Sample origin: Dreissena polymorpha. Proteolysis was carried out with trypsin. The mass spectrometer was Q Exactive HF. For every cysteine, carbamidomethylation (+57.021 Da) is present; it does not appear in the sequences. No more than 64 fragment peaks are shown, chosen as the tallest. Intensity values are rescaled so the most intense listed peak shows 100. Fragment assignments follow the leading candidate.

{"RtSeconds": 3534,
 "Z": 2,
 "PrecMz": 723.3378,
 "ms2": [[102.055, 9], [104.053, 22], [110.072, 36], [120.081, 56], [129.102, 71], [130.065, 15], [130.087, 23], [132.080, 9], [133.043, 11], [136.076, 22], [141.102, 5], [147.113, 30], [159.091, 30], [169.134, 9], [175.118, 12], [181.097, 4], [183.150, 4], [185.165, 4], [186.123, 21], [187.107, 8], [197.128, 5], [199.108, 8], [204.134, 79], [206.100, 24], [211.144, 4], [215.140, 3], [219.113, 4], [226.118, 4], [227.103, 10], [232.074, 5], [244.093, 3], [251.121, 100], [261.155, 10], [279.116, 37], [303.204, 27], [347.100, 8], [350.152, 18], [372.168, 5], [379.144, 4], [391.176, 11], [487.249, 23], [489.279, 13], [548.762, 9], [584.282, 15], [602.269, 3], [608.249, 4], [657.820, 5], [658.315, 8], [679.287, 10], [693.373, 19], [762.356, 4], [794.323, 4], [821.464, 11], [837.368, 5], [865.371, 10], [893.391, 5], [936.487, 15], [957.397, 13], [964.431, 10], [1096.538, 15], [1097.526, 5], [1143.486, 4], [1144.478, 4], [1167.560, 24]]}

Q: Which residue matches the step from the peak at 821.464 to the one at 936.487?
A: Taking the difference yields 115.023, in agreement with aspartate (D), residue mass 115.027.

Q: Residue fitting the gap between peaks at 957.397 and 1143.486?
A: With a residue mass of 186.079, tryptophan (W) matches the gap of 186.089.

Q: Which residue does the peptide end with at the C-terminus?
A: Residue: lysine (K).

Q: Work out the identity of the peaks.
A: y1 147.113, y2 204.134, y3 303.204, y4 489.279, y6 693.373, y7 821.464, y8 936.487, y9 1096.538, y9++ 548.762, y10 1167.560, y10++ 584.282, y11++ 657.820, b2 279.116, b3 350.152, b8 957.397, b9 1143.486, y1-H2O 129.102, y1-NH3 130.087, y2-H2O 186.123, y2-NH3 187.107, a2 251.121, internal FA 219.113, internal AC 232.074, internal ACD 347.100, internal FAC 379.144, internal GFW 391.176, imm(M) 104.053, imm(F) 120.081, imm(C(cam)) 133.043, imm(W) 159.091

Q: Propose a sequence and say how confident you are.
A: MFACDKGFWVGK (confidence 99%)

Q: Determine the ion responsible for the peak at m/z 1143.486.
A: The ion b9 gives the peak at m/z 1143.486; it corresponds to the first 9 residues (MFACDKGFW), charge 1+.

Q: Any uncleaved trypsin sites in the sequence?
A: The sequence shows 1: after K6.

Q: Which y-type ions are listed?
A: y1, y2, y3, y4, y6, y7, y8, y9, y10 and y11.

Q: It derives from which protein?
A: Uncharacterized protein (DPMN_152533, A0A9D4FJQ2), residues 535 to 546 (not unique: other genes encoding it, 1).